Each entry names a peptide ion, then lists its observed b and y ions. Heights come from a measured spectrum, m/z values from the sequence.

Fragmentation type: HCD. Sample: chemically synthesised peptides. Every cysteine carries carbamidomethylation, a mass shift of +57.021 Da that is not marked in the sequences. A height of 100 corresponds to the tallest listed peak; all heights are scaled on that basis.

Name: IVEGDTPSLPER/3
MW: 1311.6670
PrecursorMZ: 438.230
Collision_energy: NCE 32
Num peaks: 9
175.119 59 y1
213.160 24 b2
304.162 7 y2
401.214 100 y3
514.298 8 y4
601.330 20 y5
698.383 54 y6
799.431 6 y7
971.479 5 y9

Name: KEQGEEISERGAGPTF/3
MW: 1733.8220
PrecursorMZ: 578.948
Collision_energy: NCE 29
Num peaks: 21
166.086 77 y1
258.145 2 b2
267.134 5 y2
351.159 1 b6²⁺
364.187 4 y3
386.203 2 b3
421.208 3 y4
451.217 1 b8²⁺
549.267 1 y6
572.267 4 b5
593.789 5 b10²⁺
622.299 3 b11²⁺
657.818 21 b12²⁺
686.329 81 b13²⁺
701.310 16 b6
705.368 2 y7
734.855 6 b14²⁺
785.379 100 b15²⁺
814.394 4 b7
834.410 2 y8
921.442 7 y9

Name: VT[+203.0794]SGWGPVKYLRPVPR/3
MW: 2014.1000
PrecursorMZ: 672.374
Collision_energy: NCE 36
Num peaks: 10
175.119 15 y1
186.124 5 y3²⁺
272.172 9 y2
468.293 30 y4
612.882 24 y10²⁺
641.393 61 y11²⁺
734.433 24 y12²⁺
762.944 32 y13²⁺
806.460 100 y14²⁺
900.541 7 y7

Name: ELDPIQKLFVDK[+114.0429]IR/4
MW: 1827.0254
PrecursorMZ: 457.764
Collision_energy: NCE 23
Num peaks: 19
175.119 2 y1
265.674 2 y3²⁺
288.203 3 y2
323.188 2 y4²⁺
372.722 6 y5²⁺
378.233 3 y8³⁺
420.919 2 y9³⁺
446.256 9 y6²⁺
458.614 5 y10³⁺
490.965 100 y11³⁺
502.798 1 y7²⁺
529.307 42 y12³⁺
530.341 4 y3
566.846 2 y8²⁺
630.875 9 y9²⁺
645.368 10 y4
687.417 4 y10²⁺
735.943 1 y11²⁺
744.436 3 y5

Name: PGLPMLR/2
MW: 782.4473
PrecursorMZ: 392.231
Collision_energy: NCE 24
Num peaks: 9
155.081 53 b2
175.119 4 y1
258.652 6 y4²⁺
268.166 29 b3
315.194 3 y5²⁺
419.243 3 y3
516.296 100 y4
629.380 10 y5
686.402 33 y6

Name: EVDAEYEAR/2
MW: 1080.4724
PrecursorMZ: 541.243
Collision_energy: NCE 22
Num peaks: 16
175.119 5 y1
229.118 26 b2
246.156 20 y2
334.156 1 y5²⁺
344.145 5 b3
369.674 5 y6²⁺
375.199 30 y3
415.182 4 b4
427.188 17 y7²⁺
476.722 3 y8²⁺
538.262 100 y4
544.225 5 b5
667.305 58 y5
738.342 23 y6
836.331 1 b7
853.369 71 y7

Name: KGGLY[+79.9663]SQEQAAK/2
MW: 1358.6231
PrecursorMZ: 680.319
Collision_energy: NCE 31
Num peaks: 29
147.113 63 y1
186.124 45 b2
218.150 77 y2
243.145 8 b3
289.187 56 y3
356.229 17 b4
407.678 5 b7²⁺
417.246 35 y4
472.200 36 b8²⁺
536.229 39 b9²⁺
546.288 21 y5
559.250 9 y9²⁺
571.748 36 b10²⁺
587.761 15 y10²⁺
599.259 28 b5
607.266 4 b11²⁺
616.271 11 y11²⁺
674.347 9 y6
686.291 15 b6
761.379 40 y7
814.349 32 b7
943.392 55 b8
1004.408 43 y8
1071.451 33 b9
1117.493 13 y9
1142.488 40 b10
1174.514 51 y10
1213.525 48 b11
1231.535 100 y11

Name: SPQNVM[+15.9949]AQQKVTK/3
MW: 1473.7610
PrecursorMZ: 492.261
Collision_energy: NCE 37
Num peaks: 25
147.113 64 y1
185.092 54 b2
238.166 1 y4²⁺
248.160 100 y2
313.151 12 b3
347.229 45 y3
366.224 4 y6²⁺
401.743 14 y7²⁺
427.194 31 b4
475.260 24 y8²⁺
475.324 38 y4
524.795 17 y9²⁺
526.262 51 b5
581.816 24 y10²⁺
603.382 45 y5
645.845 14 y11²⁺
673.297 10 b6
694.372 5 y12²⁺
731.441 28 y6
744.334 3 b7
802.478 57 y7
872.393 2 b8
949.514 23 y8
1000.452 1 b9
1048.582 4 y9

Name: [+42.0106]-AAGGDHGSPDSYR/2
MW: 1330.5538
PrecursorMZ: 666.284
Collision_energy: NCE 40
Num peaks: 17
175.119 100 y1
185.092 56 b2
242.114 43 b3
299.135 8 b4
338.182 10 y2
425.214 97 y3
459.707 13 y8²⁺
540.241 7 y4
551.221 15 b6
608.242 6 b7
637.294 39 y5
695.274 5 b8
724.326 23 y6
781.348 82 y7
907.354 4 b10
918.406 23 y8
1033.433 4 y9

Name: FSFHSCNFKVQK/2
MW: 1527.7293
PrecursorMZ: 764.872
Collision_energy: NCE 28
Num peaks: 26
147.113 21 y1
235.108 11 b2
275.171 51 y2
374.240 45 y3
502.335 13 y4
505.758 4 y8²⁺
519.235 38 b4
574.287 99 y9²⁺
578.256 9 b9²⁺
606.267 22 b5
627.790 25 b10²⁺
647.822 57 y10²⁺
649.403 8 y5
691.338 43 y11²⁺
691.819 61 b11²⁺
763.446 8 y6
766.298 5 b6
880.341 12 b7
923.477 28 y7
1010.509 100 y8
1027.409 29 b8
1147.568 23 y9
1155.504 32 b9
1254.572 28 b10
1294.636 8 y10
1382.631 11 b11

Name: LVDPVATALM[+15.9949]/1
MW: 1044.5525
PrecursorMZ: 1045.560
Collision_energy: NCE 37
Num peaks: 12
166.053 100 y1
213.160 25 b2
279.137 77 y2
328.187 73 b3
350.174 7 y3
425.239 32 b4
522.259 4 y5
524.308 12 b5
595.345 14 b6
696.393 7 b7
718.380 4 y7
767.430 7 b8